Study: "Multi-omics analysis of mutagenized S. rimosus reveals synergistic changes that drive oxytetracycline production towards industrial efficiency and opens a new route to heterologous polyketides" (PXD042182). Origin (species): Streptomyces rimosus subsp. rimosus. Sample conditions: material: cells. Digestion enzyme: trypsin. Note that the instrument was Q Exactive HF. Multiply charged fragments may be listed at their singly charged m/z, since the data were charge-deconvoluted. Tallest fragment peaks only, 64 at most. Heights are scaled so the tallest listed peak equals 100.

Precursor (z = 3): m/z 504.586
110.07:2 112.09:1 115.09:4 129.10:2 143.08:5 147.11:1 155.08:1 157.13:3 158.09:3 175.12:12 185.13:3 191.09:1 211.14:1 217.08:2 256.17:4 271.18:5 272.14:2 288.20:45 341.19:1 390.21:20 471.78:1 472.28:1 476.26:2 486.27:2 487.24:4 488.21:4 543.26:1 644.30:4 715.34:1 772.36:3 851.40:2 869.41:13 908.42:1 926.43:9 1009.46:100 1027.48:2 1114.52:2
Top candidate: AALAASTGPGATSDGHK, very high, 99%
Modified residues: none; Calculated monoisotopic mass: 1510.7376 Da; Matched intensity: 61%; Backbone bonds with an ion: 12 of 16; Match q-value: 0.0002; Species: Streptomyces rimosus; Residues whose order the peaks leave open: S13-D14, G15-H16
Assignments: 110.07: H immonium, 115.09: a2, 129.10: y1-H2O, 143.08: b2, 147.11: y1, 155.08: internal GP, 157.13: internal AL-CO, 185.13: internal AL, 256.17: b3, 341.19: y3, 543.26: y5, 644.30: y6, 715.34: y7, 772.36: y8, 851.40: y9-H2O, 869.41: y9, 908.42: y10-H2O, 926.43: y10, 1009.46: y11-H2O, 1027.48: y11, 1114.52: y12